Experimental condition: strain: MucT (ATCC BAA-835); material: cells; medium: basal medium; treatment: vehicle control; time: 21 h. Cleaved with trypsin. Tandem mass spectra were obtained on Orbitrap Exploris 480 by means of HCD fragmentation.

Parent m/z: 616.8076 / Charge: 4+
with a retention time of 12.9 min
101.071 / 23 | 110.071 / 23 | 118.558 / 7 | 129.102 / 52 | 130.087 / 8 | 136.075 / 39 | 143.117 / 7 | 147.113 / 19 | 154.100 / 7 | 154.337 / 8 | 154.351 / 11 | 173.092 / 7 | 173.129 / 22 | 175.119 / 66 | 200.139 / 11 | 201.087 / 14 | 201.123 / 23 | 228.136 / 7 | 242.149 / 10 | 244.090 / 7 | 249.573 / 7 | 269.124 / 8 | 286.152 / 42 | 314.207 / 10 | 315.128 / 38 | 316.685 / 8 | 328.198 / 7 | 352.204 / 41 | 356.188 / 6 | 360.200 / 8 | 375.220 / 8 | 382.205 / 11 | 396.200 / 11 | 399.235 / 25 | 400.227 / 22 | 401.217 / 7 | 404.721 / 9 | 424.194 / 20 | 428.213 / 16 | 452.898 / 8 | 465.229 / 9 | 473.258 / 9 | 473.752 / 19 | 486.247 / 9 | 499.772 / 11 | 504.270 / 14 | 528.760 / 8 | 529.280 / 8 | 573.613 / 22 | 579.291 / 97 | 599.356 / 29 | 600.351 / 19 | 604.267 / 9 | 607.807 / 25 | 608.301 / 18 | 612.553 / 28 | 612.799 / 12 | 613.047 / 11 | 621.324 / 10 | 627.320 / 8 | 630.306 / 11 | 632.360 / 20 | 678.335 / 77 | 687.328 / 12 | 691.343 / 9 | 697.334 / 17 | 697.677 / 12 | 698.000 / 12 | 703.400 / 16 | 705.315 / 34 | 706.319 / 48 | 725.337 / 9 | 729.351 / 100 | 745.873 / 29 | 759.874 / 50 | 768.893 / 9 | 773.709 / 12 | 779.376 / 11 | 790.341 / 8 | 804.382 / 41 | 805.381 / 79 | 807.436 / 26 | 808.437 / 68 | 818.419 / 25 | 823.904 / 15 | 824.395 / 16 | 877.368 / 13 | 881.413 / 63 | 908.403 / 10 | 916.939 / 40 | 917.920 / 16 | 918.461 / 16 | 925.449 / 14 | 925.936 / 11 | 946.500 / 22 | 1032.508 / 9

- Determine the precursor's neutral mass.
  With 1.00728 as the proton mass, (m/z − 1.00728) × 4 = 2463.201 Da.

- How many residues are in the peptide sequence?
  The peptide has 22 residues.

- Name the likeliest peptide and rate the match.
  ISRAEGDLRENGGYQDAKEVEK
ID confidence: very high, 99%

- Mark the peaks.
  * 101.071 = immonium Q
* 129.102 = y1-18
* 130.087 = y1-17
* 136.075 = immonium Y
* 147.113 = y1
* 173.092 = internal AE-28
* 173.129 = a2
* 200.139 = internal AK
* 201.087 = internal AE
* 201.123 = b2
* 286.152 = internal RE
* 315.128 = internal QDA
* 316.685 = y5(2+)
* 352.204 = y6(2+)
* 375.220 = y3
* 399.235 = internal LRE
* 465.229 = y8-17(2+)
* 473.752 = y8(2+)
* 486.247 = y4-18
* 499.772 = b9(2+)
* 504.270 = y4
* 579.291 = y15(3+)
* 612.553 = prec-17(4+)
* 612.799 = b11-17(2+)
* 621.324 = b11(2+)
* 632.360 = y5
* 678.335 = b13(2+)
* 697.334 = b19(3+)
* 703.400 = y6
* 725.337 = y13-17(2+)
* 729.351 = b7
* 759.874 = b14(2+)
* 818.419 = y7
* 823.904 = b15(2+)
* 881.413 = b16(2+)
* 908.403 = b17-17(2+)
* 916.939 = b17(2+)
* 925.936 = y16(2+)
* 946.500 = y8

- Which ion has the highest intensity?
  The signal at m/z 729.351 is annotated b7: the first 7 residues (ISRAEGD), charge 1+.

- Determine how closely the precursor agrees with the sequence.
  By calculation the m/z is 616.8070, which means an error of +0.9 ppm.